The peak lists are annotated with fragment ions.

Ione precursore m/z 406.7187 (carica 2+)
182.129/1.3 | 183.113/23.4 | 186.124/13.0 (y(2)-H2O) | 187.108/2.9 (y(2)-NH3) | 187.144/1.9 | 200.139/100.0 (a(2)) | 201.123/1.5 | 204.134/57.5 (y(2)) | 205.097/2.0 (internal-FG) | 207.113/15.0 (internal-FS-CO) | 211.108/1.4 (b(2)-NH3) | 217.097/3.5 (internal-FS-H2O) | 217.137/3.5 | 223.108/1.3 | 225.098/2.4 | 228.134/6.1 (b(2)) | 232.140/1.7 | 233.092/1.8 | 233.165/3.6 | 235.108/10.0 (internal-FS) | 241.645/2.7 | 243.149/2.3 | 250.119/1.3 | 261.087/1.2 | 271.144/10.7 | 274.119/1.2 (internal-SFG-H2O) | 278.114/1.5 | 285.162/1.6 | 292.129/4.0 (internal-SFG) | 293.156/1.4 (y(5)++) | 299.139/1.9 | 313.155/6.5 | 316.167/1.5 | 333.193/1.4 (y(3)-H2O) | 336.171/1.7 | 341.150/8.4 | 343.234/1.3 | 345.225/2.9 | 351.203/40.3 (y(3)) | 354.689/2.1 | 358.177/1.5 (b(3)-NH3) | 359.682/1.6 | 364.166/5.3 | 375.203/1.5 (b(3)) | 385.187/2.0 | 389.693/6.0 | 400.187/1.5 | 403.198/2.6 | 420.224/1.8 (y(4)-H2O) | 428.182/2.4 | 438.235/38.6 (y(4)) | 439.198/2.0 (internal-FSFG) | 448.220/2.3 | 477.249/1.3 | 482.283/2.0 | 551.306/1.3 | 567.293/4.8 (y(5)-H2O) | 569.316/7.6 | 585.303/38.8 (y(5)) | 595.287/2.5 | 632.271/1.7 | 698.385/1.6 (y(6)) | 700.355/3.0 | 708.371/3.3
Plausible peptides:
1. NIFSFGK (almost certain, 99%)
Mods: none; Elemental formula: C39H57N9O10; Mass error: +0.0 ppm; Intensity explained: 72%; Bond coverage: 5 of 6; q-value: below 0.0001; Species: Chlorobaculum tepidum; Neutral mass: 811.423 Da

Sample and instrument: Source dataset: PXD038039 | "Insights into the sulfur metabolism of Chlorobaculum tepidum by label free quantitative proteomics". The specimen is from Chlorobaculum tepidum TLS. Sample details: material: whole cell lysate; time: 40 hours post incubation. Digestion protease: trypsin. The data were collected using HCD fragmentation.